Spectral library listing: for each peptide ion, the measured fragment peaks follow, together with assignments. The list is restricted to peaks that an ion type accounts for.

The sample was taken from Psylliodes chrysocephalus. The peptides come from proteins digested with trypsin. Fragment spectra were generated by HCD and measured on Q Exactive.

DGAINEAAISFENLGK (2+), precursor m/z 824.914
120.081 9 imm F
129.102 8 y1-H2O
147.113 5 y1
157.133 3 int. AI-CO
173.056 24 b2
185.127 3 int. AI
200.138 3 int. IN-CO
201.123 5 int. IS
204.134 12 y2
216.098 8 a3
226.079 4 b3-H2O
228.135 7 int. IN
244.093 100 b3
315.130 12 int. NEA
317.218 7 y3
329.182 10 a4
357.177 19 b4
386.167 10 int. NEAA
431.261 14 y4
454.188 8 b5-NH3
560.306 8 y5
583.237 9 b6-NH3
600.261 7 b6
654.276 6 b7-NH3
671.296 4 b7
707.378 11 y6
725.315 5 b8-NH3
742.334 7 b8
794.404 47 y7
907.490 28 y8
978.526 33 y9
1049.563 32 y10
1178.602 15 y11
1275.612 5 y12-NH3
1292.649 34 y12
Certainty: 0.99

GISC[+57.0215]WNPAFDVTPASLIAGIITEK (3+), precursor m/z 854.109
238.118 38 int. PAS-H2O
256.128 27 int. PAS
276.155 17 y2
369.213 24 int. VTPA
377.203 39 y3
431.195 33 int. PAFD
490.292 23 y4
530.261 17 int. PAFDV
606.861 41 y12²⁺
631.309 19 int. PAFDVT
660.396 76 y6
718.291 29 b6
731.433 89 y7
844.517 67 y8
886.386 23 b8
957.588 18 y9
1033.458 16 b9
1044.632 37 y10
1148.484 23 b10
1212.720 100 y12
1348.598 25 b12
Certainty: 0.99